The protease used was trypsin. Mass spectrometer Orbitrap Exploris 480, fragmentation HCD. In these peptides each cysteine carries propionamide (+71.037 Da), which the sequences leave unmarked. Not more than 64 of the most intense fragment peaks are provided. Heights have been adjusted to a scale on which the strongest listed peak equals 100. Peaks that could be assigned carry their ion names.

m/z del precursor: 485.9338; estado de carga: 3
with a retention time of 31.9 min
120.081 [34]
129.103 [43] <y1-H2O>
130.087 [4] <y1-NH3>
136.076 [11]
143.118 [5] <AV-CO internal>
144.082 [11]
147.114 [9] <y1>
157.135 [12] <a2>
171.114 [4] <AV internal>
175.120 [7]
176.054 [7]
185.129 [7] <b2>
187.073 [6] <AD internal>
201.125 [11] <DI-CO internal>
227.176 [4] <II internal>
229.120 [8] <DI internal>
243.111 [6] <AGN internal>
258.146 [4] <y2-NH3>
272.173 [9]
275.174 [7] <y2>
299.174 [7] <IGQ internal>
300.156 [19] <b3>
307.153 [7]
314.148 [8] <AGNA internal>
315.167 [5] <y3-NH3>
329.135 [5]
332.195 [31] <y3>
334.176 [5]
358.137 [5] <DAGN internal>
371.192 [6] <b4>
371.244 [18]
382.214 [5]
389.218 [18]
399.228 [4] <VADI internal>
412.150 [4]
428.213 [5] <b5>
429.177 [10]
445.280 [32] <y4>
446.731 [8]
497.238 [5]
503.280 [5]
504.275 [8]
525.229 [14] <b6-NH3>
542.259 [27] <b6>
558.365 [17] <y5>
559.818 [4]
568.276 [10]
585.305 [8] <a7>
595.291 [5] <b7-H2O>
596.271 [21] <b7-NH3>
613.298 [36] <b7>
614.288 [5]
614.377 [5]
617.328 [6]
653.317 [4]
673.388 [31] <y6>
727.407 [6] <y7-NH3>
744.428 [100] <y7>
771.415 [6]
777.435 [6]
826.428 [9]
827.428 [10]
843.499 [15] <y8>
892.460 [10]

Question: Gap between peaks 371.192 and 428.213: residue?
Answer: The observed gap, 57.021, agrees with the residue mass of glycine (G), 57.021.

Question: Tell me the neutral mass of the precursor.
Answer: From (m/z − 1.00728) × 3 we get 1454.780 Da.

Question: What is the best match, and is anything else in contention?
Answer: LADAGNAVADIIGQK (confidence 0.99)

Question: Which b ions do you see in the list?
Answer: b2, b3, b4, b5, b6 and b7.

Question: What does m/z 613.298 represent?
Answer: The ion observed at m/z 613.298 is b7. It represents the first 7 residues (LADAGNA), charge 1+.

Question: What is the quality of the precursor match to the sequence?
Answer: Computed m/z 485.9316, giving +4.6 ppm error.

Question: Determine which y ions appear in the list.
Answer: y1, y2, y3, y4, y5, y6, y7 and y8.